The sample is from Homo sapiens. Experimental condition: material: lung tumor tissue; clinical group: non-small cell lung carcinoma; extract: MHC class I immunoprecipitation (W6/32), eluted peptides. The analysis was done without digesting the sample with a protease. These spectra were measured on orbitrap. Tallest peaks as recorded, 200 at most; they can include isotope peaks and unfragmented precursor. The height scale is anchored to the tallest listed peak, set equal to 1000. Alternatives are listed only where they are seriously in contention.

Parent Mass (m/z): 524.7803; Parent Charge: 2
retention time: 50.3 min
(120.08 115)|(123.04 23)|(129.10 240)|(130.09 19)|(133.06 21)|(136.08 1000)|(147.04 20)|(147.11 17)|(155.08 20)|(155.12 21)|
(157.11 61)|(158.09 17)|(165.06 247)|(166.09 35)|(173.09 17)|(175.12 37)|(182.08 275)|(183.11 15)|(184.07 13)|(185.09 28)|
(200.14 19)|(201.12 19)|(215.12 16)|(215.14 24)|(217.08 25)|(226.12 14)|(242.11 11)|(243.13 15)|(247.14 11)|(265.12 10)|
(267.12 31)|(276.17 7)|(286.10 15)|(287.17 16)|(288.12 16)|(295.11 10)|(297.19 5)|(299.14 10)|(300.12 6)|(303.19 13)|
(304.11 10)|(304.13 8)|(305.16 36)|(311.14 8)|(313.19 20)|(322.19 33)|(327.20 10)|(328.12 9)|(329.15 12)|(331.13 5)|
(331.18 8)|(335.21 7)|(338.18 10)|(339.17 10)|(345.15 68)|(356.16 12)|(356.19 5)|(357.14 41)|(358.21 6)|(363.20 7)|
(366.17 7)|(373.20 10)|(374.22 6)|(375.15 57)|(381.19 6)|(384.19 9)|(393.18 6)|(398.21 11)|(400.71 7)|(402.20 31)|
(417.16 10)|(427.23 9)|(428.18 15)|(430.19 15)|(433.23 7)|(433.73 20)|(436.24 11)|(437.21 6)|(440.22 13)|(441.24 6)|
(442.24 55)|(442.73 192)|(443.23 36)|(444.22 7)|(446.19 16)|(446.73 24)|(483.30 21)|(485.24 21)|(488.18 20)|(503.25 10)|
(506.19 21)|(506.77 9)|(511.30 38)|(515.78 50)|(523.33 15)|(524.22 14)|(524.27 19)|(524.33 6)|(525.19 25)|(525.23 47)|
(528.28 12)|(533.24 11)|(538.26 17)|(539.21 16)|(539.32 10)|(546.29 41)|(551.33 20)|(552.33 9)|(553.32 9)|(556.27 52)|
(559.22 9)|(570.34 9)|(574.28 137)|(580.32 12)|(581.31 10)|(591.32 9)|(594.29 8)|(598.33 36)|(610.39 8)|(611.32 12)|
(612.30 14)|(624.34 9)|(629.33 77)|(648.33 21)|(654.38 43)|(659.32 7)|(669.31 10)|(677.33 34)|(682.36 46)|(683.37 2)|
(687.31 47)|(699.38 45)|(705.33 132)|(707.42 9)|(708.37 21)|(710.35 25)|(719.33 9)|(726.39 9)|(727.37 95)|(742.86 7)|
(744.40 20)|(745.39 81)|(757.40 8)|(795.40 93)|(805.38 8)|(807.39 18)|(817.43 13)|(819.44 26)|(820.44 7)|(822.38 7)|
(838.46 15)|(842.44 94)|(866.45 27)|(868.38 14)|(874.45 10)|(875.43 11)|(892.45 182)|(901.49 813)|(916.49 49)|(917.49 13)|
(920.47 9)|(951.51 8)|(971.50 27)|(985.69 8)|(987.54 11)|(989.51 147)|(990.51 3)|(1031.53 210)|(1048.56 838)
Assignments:
y1 +F: 166.09
y2 +R: 322.19
y4 +SE: 538.26
y6 +GI: 708.37
y7 +S: 795.40
y8 +P: 892.45
y8^2+: 446.73
b4: 398.21
b5 +I: 511.30
b6 +S: 598.33
b7 +E: 727.37
b8^2+ +R: 442.24
y2-NH3: 305.16
y8-H2O: 874.45
y8-NH3: 875.43
b4-NH3: 381.19
b6-H2O: 580.32
b6-NH3: 581.31
b7-NH3: 710.35
b8-NH3: 866.45
b8-H2O^2+: 433.23
b8-NH3^2+: 433.73
a5: 483.30
a6: 570.34
a7: 699.38
parent-H2O^2+: 515.78
parent: 1048.56
imm F: 120.08
Rank 1: RPSGISERF
Reliability: 90%
Modified residues: none | Calculated mass: 1047.5461 Da | Error: -0.1 ppm | Bonds covered: 8 of 8 | Protein match: Immunoglobulin lambda variable 10-54 (IGLV10-54, A0A075B6I4) | Protein positions: 74-82 | Order taken from the database: none
Probably co-isolated: KASDTAMYY [z=2] - y1 182.08, b2 200.14, b3 287.17, y2 345.15, b5 503.25, b6 574.28, b7 705.33, b8 868.38